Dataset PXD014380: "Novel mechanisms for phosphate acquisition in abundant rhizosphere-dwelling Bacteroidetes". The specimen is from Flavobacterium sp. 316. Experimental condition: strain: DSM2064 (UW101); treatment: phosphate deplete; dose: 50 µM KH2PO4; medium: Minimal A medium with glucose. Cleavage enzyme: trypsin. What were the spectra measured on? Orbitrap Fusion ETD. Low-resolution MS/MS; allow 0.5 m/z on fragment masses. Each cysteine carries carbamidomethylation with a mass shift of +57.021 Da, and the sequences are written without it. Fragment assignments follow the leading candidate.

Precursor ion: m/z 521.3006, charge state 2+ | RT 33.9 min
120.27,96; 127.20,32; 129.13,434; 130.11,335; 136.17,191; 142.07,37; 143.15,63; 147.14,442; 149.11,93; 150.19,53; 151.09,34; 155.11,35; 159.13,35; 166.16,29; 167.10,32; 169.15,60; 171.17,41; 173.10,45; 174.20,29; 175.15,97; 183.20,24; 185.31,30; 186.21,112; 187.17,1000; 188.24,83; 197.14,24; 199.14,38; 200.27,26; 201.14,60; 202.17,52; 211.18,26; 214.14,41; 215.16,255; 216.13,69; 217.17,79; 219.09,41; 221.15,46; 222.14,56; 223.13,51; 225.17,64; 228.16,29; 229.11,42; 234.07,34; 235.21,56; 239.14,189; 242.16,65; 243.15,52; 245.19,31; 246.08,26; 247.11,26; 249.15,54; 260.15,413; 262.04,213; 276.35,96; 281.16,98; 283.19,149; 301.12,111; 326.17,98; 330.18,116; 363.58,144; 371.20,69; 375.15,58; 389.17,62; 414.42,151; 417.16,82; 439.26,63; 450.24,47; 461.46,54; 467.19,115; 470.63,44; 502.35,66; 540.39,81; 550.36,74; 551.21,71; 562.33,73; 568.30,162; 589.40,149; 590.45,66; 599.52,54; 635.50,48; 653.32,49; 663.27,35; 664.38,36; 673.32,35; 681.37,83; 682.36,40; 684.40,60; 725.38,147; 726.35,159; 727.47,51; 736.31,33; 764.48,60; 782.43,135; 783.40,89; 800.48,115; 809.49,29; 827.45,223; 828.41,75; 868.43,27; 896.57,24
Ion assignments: [(187.17, "a2"), (147.14, "y1"), (129.13, "y1-H2O"), (260.15, "y2"), (215.16, "b2"), (827.45, "y7"), (726.35, "y6"), (414.42, "y7(2+)"), (589.40, "y5"), (782.43, "b7"), (783.40, "b7 M+1"), (540.39, "b5"), (828.41, "y7 M+1"), (590.45, "y5 M+1"), (502.35, "y4"), (242.16, "y2-H2O"), (389.17, "y3"), (764.48, "b7-H2O"), (727.47, "y6 M+1"), (653.32, "b6"), (809.49, "y7-H2O"), (197.14, "b2-H2O")]
Candidate: TLTHSIEIK [firm]
Modifications: none
Calculated monoisotopic mass: 1040.5866 Da
Mass error: +0.0 ppm
Cleavages seen: 7 of 8
Residues the ladder does not order: T1-L2